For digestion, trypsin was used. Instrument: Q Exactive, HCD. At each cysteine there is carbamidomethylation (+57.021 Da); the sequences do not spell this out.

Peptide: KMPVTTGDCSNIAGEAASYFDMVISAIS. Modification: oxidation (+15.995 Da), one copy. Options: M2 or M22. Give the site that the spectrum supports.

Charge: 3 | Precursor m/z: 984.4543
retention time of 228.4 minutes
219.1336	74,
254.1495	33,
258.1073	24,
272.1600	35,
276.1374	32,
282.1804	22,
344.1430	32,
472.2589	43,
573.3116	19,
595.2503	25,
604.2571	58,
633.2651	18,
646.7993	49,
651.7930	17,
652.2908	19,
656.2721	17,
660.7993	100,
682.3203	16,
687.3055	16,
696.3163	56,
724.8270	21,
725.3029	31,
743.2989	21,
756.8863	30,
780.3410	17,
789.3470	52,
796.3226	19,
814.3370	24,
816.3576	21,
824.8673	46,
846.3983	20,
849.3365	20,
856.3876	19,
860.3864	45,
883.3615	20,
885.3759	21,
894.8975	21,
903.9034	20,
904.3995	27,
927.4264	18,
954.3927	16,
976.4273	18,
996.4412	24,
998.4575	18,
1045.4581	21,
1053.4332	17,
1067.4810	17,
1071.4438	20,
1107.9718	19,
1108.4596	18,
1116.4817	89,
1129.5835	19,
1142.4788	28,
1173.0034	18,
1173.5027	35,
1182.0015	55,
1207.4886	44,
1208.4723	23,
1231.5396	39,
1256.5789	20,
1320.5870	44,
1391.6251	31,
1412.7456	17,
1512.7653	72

The site of modification is M2; the peptide is KM[+15.9949]PVTTGDCSNIAGEAASYFDMVISAIS. The assignment to M2 agrees with b11²⁺ at 604.2571, b12²⁺ at 660.7993 and b21²⁺ at 1116.4817, while the assignment to M22 does not.

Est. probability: 0.99
Peak annotations:
ion	m/z
y2	219.1336
int AGE	258.1073
y3-H2O	272.1600
b2	276.1374
b4	472.2589
b5	573.3116
b11-H2O²⁺	595.2503
b11²⁺	604.2571
b12-H2O²⁺	651.7930
b12-NH3²⁺	652.2908
b12²⁺	660.7993
b13-H2O²⁺	687.3055
b13²⁺	696.3163
b14²⁺	724.8270
b15-H2O²⁺	780.3410
b15²⁺	789.3470
b16-NH3²⁺	816.3576
b16²⁺	824.8673
b8	846.3983
b17²⁺	860.3864
b18-H2O²⁺	894.8975
b18²⁺	903.9034
b18²⁺ 13C	904.3995
b19-H2O²⁺	976.4273
b21-NH3²⁺	1107.9718
b21²⁺	1116.4817
b22-H2O²⁺	1173.0034
b22-H2O²⁺ 13C	1173.5027
b22²⁺	1182.0015
b23²⁺	1231.5396
b12	1320.5870
b13	1391.6251